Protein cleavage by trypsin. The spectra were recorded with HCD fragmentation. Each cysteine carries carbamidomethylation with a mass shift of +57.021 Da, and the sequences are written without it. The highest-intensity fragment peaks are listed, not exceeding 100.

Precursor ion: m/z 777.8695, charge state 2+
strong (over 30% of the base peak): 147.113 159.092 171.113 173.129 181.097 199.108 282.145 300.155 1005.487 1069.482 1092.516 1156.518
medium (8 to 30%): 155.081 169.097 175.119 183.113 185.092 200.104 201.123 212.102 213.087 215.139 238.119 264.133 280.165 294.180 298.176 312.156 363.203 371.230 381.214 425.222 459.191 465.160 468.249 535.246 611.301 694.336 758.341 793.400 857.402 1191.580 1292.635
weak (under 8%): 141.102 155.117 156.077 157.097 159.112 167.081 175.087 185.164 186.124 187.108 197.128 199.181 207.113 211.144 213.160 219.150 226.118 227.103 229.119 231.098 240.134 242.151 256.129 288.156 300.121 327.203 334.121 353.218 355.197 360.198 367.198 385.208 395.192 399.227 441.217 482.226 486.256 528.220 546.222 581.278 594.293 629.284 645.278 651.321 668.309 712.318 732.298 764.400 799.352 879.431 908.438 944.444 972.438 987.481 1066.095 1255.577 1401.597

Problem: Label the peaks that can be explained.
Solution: y1 at 147.113, internal SP-CO at 157.097, imm. W at 159.092, internal VS-CO at 159.112, internal SP-H2O at 167.081, internal VS-H2O at 169.097, a2 at 171.113, internal TV-CO at 173.129, b2-H2O at 181.097, internal TV-H2O at 183.113, internal SP at 185.092, internal VS at 187.108, b2 at 199.108, internal TV at 201.123, internal PD at 213.087, internal PTV-H2O at 280.165, b3-H2O at 282.145, internal TVS at 288.156, y2 at 294.180, internal PTV at 298.176, internal SPD at 300.121, b3 at 300.155, internal PDV at 312.156, internal M(+15.99)W at 334.121, a4 at 371.230, b4-H2O at 381.214, internal PTVS at 385.208, b4 at 399.227, y3 at 425.222, internal PDVM(+15.99) at 459.191, internal M(+15.99)WM at 465.160, b5-H2O at 468.249, b5 at 486.256, y8(2+) at 535.246, y4 at 611.301, y5-CH4SO at 694.336, y5 at 758.341, y6 at 857.402, y7-CH4SO at 908.438, b9 at 944.444, y7 at 972.438, y8-CH4SO at 1005.487, y8 at 1069.482, y9-CH4SO at 1092.516, y9 at 1156.518, y10-CH4SO at 1191.580, y10 at 1255.577, y11-CH4SO at 1292.635

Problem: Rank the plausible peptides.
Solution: TPTVSPDVM(+15.99)WMFK
Posterior probability: 99%

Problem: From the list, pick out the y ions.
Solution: y1, y2, y3, y4, y5, y6, y7, y8, y9 and y10.

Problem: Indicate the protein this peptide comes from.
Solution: Uterocalin (Q28388), residues 141 to 153 (shared; other genes: 3).